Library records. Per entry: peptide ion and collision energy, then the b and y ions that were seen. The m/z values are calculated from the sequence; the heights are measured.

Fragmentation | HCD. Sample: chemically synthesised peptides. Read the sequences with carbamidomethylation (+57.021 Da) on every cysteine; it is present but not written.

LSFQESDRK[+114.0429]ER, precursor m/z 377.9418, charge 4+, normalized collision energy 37
```
> 175.12   1000 y1
> 201.12   220 b2
> 304.16   350 y2
> 351.70   900 y4(2+)
> 409.22   190 y5(2+)
> 452.73   930 y6(2+)
> 517.25   690 y7(2+)
> 546.30   390 y3
> 581.28   810 y8(2+)
> 654.82   120 y9(2+)
```

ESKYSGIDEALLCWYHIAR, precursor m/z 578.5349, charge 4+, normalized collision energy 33
```
> 175.12   180 y1
> 217.08   210 b2
> 246.16   250 y2
> 248.65   80 y4(2+)
> 359.24   240 y3
> 423.22   190 y6(2+)
> 496.30   620 y4
> 503.24   1000 y7(2+)
> 559.78   990 y8(2+)
> 651.84   470 y10(2+)
> 659.36   690 y5
> 716.36   110 y11(2+)
> 765.38   110 b7
> 773.88   90 y12(2+)
> 845.44   790 y6
> 880.40   130 b8
> 1005.47   830 y7
> 1009.45   70 b9
> 1118.56   360 y8
> 1231.64   80 y9
```

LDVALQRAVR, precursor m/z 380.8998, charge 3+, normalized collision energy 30
```
> 175.12   160 y1
> 229.12   100 b2
> 315.20   30 y5(2+)
> 345.22   40 y3
> 371.74   100 y6(2+)
> 398.74   20 b7(2+)
> 407.26   360 y7(2+)
> 456.79   950 y8(2+)
> 483.79   10 b9(2+)
> 514.30   1000 y9(2+)
> 796.47   100 b7
```

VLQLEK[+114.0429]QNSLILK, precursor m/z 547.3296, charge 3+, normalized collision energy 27
```
> 147.11   340 y1
> 213.16   980 b2
> 260.20   540 y2
> 341.22   430 b3
> 344.22   10 y6(2+)
> 373.28   250 y3
> 408.25   30 y7(2+)
> 413.25   30 b6(2+)
> 454.30   70 b4
> 477.27   40 b7(2+)
> 486.36   150 y4
> 529.32   470 y8(2+)
> 534.30   20 b8(2+)
> 573.40   260 y5
> 577.81   20 b9(2+)
> 583.34   80 b5
> 593.84   290 y9(2+)
> 634.35   20 b10(2+)
> 650.39   970 y10(2+)
> 687.44   500 y6
> 690.90   10 b11(2+)
> 714.41   1000 y11(2+)
> 770.96   730 y12(2+)
> 815.50   280 y7
> 825.48   30 b6
> 1057.64   90 y8
> 1186.68   90 y9
> 1299.76   40 y10
```

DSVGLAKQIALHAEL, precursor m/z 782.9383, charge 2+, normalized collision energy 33
```
> 132.10   60 y1
> 203.07   400 b2
> 261.14   20 y2
> 302.13   190 b3
> 332.18   50 y3
> 359.16   1000 b4
> 400.22   30 b8(2+)
> 456.76   40 b9(2+)
> 469.24   910 y4
> 472.24   250 b5
> 492.28   100 b10(2+)
> 511.80   40 y9(2+)
> 543.28   170 b6
> 547.32   60 y10(2+)
> 548.82   20 b11(2+)
> 582.32   190 y5
> 603.86   230 y11(2+)
> 617.35   650 b12(2+)
> 632.37   120 y12(2+)
> 652.87   400 b13(2+)
> 653.36   570 y6
> 671.37   60 b7
> 681.91   50 y13(2+)
> 717.39   350 b14(2+)
> 725.42   60 y14(2+)
> 766.45   120 y7
> 799.43   190 b8
> 894.50   90 y8
> 912.51   130 b9
> 983.55   220 b10
> 1022.60   160 y9
> 1093.64   180 y10
> 1096.64   360 b11
> 1206.72   30 y11
> 1233.69   30 b12
> 1263.74   100 y12
```

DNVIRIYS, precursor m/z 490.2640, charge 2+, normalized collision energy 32
```
> 106.05   130 y1
> 230.08   850 b2
> 269.11   100 y2
> 299.67   60 b5(2+)
> 329.15   70 b3
> 538.30   410 y4
> 598.33   190 b5
> 651.38   1000 y5
> 711.41   190 b6
> 750.45   470 y6
> 874.48   70 b7
```

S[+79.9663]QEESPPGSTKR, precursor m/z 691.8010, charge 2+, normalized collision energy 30
```
> 175.12   80 y1
> 296.06   70 b2
> 371.71   180 y7(2+)
> 404.26   30 y3
> 415.23   40 y8(2+)
> 425.11   90 b3
> 479.75   40 y9(2+)
> 491.29   30 y4
> 544.27   120 y10(2+)
> 548.32   30 y5
> 554.15   20 b4
> 608.30   40 y11(2+)
> 645.37   210 y6
> 742.42   1000 y7
> 829.45   570 y8
> 958.50   440 y9
> 1087.54   140 y10
```

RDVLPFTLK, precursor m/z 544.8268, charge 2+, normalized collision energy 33
```
> 147.11   750 y1
> 242.65   30 b4(2+)
> 260.20   500 y2
> 272.14   90 b2
> 291.17   360 b5(2+)
> 361.24   230 y3
> 364.71   30 b6(2+)
> 371.20   80 b3
> 415.23   130 b7(2+)
> 484.29   1000 b4
> 508.31   40 y4
> 581.34   40 b5
> 605.37   210 y5
> 718.45   20 y6
> 728.41   790 b6
> 817.52   30 y7
> 829.46   940 b7
> 932.55   30 y8
> 942.54   460 b8
```

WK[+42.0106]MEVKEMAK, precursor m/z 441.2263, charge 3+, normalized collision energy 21
```
> 147.11   100 y1
> 218.15   40 y2
> 303.67   70 y5(2+)
> 349.19   50 y3
> 353.20   680 y6(2+)
> 357.19   170 b2
> 417.72   10 y7(2+)
> 478.23   170 y4
> 483.24   410 y8(2+)
> 487.24   30 b7(2+)
> 488.23   50 b3
> 552.76   30 b8(2+)
> 568.30   1000 y9(2+)
> 588.28   80 b9(2+)
> 606.33   90 y5
> 617.28   190 b4
> 705.40   30 y6
> 716.34   40 b5
> 834.44   60 y7
```

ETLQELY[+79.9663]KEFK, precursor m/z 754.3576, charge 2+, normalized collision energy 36
```
> 147.11   690 y1
> 231.10   650 b2
> 294.18   770 y2
> 344.18   60 b3
> 423.22   260 y3
> 454.22   290 y6(2+)
> 472.24   100 b4
> 551.32   570 y4
> 582.77   50 y8(2+)
> 639.31   240 y9(2+)
> 689.84   50 y10(2+)
> 794.35   960 y5
> 907.43   1000 y6
> 1036.48   650 y7
> 1164.53   50 y8
> 1214.53   40 b9
> 1277.62   160 y9
```

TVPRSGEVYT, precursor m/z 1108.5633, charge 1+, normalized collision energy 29
```
> 454.28   340 b4
> 541.31   80 b5
> 598.33   50 b6
> 727.37   680 b7
> 826.44   170 b8
> 908.45   380 y8
> 989.51   540 b9
> 1007.52   1000 y9
```

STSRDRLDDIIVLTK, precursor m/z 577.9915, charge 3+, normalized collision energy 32
```
> 147.11   260 y1
> 248.16   270 y2
> 352.18   20 b6(2+)
> 361.24   80 y3
> 460.31   40 y4
> 466.23   260 b8(2+)
> 523.75   400 b9(2+)
> 547.25   70 b5
> 573.40   20 y5
> 580.29   270 b10(2+)
> 636.83   650 b11(2+)
> 686.36   1000 b12(2+)
> 686.48   50 y6
> 742.91   680 b13(2+)
> 793.43   180 b14(2+)
> 801.51   20 y7
```

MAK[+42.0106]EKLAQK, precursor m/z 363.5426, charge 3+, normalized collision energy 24
```
> 147.11   80 y1
> 203.08   30 b2
> 230.15   10 y4(2+)
> 275.17   20 y2
> 346.21   70 y3
> 373.19   20 b3
> 443.77   290 y7(2+)
> 459.29   40 y4
> 479.29   1000 y8(2+)
> 587.39   30 y5
> 716.43   70 y6
```

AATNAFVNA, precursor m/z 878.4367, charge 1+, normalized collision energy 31
```
> 143.08   70 b2
> 204.10   270 y2
> 244.13   110 b3
> 303.17   100 y3
> 358.17   480 b4
> 429.21   1000 b5
> 450.23   60 y4
> 576.28   510 b6
> 675.35   210 b7
```